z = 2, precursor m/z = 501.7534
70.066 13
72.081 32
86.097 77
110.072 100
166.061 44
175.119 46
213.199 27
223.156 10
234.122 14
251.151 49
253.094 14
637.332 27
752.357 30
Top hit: LHDYLGER (highly likely, 90%)
Precursor mass error: -0.8 ppm | Intensity explained: 73% | Cleavages seen: 3 of 7
Fragment matches: 86.097 (imm L/I) | 110.072 (imm H) | 175.119 (y1) | 223.156 (a2) | 251.151 (b2) | 253.094 (int HD) | 637.332 (y5) | 752.357 (y6)

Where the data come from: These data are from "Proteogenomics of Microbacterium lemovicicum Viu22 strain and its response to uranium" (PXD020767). Source organism: Microbacterium sp. LEw-1055. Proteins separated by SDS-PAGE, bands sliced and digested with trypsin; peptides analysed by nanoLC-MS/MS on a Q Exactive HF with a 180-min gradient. Sample conditions: strain: Viu22. Protease for the digest: trypsin. Acquisition was done on Q Exactive HF.